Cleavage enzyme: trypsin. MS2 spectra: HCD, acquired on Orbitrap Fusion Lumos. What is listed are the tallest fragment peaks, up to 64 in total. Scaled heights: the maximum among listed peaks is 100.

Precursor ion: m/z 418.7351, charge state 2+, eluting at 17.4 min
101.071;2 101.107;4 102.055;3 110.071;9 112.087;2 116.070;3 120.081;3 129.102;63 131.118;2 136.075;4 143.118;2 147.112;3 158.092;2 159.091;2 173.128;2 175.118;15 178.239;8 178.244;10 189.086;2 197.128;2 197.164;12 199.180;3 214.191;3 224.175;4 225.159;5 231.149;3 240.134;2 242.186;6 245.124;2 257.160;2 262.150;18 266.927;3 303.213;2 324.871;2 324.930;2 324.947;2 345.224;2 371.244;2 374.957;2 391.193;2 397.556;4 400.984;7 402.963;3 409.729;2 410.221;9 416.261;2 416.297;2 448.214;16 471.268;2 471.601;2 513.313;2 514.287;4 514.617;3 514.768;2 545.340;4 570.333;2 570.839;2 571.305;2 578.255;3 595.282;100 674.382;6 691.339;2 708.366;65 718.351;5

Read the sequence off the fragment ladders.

With m/z 418.7351 and charge 2+, the precursor has a neutral mass of 835.456 Da.

For the y series, read from the C-terminus and start from water plus a proton (19.018):
y1 175.118: +156.100 = R
y2 262.150: +87.032 = S
y3 391.193: +129.043 = E
y4 448.214: +57.021 = G
y5 595.282: +147.068 = F
y6 708.366: +113.084 = L/I
Gap from the last y ion to MH+: 128.10 = K

This spectrum was matched to KLFGESR, which has a computed mass of 835.455 Da. Telling L from I takes more than these masses.

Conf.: confident, 99%
Marked peaks: {"595.282": "y5", "708.366": "y6", "262.150": "y2", "448.214": "y4", "175.118": "y1", "410.221": "p-NH3++", "242.186": "b2", "225.159": "b2-NH3", "101.107": "a1", "224.175": "b2-H2O", "102.055": "E immonium", "578.255": "y5-NH3", "120.081": "F immonium", "214.191": "a2", "158.092": "y1-NH3", "409.729": "p-H2O++", "245.124": "y2-NH3", "691.339": "y6-NH3", "371.244": "b3-H2O", "112.087": "R-NH3 immonium", "391.193": "y3"}